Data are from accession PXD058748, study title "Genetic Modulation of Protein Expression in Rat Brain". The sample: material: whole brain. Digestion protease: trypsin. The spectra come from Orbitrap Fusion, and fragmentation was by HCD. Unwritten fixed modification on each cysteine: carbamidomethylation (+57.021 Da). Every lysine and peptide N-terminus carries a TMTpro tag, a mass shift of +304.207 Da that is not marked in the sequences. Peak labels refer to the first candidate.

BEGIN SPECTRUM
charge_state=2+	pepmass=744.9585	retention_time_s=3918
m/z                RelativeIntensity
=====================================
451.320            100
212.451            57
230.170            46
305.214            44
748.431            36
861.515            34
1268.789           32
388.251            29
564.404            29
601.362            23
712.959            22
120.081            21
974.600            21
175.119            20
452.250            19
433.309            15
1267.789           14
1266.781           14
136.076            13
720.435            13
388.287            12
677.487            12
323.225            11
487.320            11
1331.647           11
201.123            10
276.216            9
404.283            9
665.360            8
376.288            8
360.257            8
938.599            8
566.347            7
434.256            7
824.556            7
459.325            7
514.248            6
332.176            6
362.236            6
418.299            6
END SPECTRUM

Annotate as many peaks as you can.
451.320 [y1 +K], 564.404 [y2 +L], 677.487 [y3 +L], 824.556 [y4 +F], 938.599 [y5 +N], 452.250 [b1 +M[+15.9949]], 665.360 [b3 +VN], 433.309 [y1-H2O], 487.320 [b2-CH4SO], 601.362 [b3-CH4SO], 748.431 [b4-CH4SO], 861.515 [b5-CH4SO], 974.600 [b6-CH4SO], 712.959 [precursor-CH4SO++], 120.081 [imm(F)], 305.214 [intact tag]

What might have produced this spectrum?
M[+15.9949]VNFLLK (high, 99%)

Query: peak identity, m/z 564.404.
m/z 564.404 is due to y2, that is, the last 2 residues (LK), charge 1+.

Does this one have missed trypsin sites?
No missed sites.